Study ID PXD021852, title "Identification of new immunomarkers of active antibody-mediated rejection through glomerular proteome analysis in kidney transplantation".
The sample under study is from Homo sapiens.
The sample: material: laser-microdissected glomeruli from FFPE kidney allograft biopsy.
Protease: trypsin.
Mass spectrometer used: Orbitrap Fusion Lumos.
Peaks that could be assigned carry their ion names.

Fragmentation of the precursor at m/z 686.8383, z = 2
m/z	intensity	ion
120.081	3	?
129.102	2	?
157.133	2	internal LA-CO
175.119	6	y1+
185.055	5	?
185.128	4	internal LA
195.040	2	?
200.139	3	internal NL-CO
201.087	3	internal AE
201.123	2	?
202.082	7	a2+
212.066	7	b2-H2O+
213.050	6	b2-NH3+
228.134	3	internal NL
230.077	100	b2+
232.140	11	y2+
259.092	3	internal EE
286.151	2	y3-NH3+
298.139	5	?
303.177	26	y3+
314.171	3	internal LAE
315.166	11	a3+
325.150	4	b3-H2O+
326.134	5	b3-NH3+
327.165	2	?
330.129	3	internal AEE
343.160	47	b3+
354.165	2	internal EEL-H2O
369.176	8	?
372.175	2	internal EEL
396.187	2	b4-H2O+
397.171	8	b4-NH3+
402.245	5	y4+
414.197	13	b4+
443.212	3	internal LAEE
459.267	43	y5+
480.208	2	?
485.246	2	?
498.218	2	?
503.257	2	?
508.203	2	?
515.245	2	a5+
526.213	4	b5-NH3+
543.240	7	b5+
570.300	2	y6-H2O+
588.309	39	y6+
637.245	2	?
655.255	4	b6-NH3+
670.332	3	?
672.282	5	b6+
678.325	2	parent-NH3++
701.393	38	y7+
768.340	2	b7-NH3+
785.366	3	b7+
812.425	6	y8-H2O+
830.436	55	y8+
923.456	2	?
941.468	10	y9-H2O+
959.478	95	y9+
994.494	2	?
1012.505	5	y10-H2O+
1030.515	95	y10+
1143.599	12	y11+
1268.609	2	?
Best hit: DNLAEELEGVAGR
Posterior probability: 0.99
Formula: C56H93N17O23
Calculated monoisotopic mass: 1371.6630 Da
Mass error: -0.7 ppm
Matched intensity: 94%
Cleavages seen: 11 of 12
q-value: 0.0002
Residues whose order the peaks leave open: D1-N2